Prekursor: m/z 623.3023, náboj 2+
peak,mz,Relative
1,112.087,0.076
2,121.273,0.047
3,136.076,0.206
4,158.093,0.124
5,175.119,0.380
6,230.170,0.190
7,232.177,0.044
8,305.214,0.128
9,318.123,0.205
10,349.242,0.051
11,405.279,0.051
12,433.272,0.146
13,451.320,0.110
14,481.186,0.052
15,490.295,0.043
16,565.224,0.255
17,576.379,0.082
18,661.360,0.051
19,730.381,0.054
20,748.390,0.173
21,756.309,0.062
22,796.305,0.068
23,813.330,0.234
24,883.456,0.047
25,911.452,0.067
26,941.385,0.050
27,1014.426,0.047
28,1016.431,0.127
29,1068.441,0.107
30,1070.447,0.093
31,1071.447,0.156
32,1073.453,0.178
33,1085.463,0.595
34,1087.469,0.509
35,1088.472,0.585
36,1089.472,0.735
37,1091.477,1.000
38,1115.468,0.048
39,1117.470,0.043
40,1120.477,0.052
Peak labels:
ion	m/z
immonium R-NH3	112.09
immonium Y	136.08
y1-NH3+	158.09
y1+	175.12
tag ion	305.21
y2-NH3+	318.12
a1+	405.28
b1+	433.27
y3-NH3+	481.19
b2+	490.30
b5+	661.36
b6-H2O+	730.38
b6+	748.39
y7+	756.31
y8-NH3+	796.31
y8+	813.33
a7+	883.46
b7+	911.45
Proposed sequence: (tmtpro)-QGGGGSYC(cam)R (very high)
PTMs: a TMTpro tag on the N-terminus and carbamidomethylation on C8 | Monoisotopic mass: 1244.5893 Da | Precursor mass error: +0.6 ppm | Matched intensity: 30% | Backbone bonds with an ion: 6 of 8 | Measured neutral mass: 1244.590 Da

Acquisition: Origin (species): Arabidopsis thaliana. Sample details: material: seedlings; medium: MS solid medium. Enzyme: trypsin. Instrument: Q Exactive HF (fragmentation by HCD).